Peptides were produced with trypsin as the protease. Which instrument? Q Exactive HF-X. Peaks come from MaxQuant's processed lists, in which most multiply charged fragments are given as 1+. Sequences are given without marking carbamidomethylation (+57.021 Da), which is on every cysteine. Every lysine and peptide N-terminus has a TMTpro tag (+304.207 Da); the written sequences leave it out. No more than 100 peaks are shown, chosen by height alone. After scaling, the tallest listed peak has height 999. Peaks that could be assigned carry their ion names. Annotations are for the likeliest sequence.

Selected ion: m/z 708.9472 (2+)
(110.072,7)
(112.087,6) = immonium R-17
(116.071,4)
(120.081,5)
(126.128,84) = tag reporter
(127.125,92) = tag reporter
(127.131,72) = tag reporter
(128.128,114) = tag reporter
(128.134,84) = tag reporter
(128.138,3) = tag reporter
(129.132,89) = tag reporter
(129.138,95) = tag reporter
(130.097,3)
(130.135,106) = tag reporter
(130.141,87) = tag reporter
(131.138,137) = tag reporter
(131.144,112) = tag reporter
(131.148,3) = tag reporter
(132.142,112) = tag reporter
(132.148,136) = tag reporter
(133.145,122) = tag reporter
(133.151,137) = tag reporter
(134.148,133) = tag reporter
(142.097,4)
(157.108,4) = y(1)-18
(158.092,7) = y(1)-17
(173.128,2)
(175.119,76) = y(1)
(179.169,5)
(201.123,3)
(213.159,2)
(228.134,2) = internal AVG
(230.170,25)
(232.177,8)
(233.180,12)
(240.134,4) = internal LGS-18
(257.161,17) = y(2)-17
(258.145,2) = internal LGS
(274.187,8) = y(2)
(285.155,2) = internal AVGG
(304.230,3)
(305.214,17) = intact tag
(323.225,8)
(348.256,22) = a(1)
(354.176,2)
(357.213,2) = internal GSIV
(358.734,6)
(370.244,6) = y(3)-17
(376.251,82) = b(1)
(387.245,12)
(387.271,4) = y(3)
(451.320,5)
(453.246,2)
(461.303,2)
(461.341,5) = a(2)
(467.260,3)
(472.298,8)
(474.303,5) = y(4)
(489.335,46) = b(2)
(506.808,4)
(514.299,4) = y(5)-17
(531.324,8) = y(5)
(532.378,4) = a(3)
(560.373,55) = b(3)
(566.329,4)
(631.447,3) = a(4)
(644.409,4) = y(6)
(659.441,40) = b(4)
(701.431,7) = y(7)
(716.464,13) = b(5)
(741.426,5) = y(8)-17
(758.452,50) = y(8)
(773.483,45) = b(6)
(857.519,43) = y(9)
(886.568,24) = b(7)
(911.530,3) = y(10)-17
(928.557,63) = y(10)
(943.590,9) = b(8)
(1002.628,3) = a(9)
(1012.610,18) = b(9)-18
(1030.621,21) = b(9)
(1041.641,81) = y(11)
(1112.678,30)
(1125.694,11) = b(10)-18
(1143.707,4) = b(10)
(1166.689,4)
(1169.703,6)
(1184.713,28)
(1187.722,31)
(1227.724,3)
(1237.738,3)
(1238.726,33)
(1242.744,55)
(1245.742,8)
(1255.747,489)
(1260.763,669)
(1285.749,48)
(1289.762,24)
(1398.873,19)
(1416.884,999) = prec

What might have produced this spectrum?
ALAVGGLGSIVR
Match confidence: 0.99

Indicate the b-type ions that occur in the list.
b1, b2, b3, b4, b5, b6, b7, b8, b9 and b10.

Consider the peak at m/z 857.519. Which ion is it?
Peak at m/z 857.519, assigned y(9): the last 9 residues (VGGLGSIVR), charge 1+.

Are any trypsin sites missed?
No, none.

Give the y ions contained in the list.
y1, y2, y3, y4, y5, y6, y7, y8, y9, y10 and y11.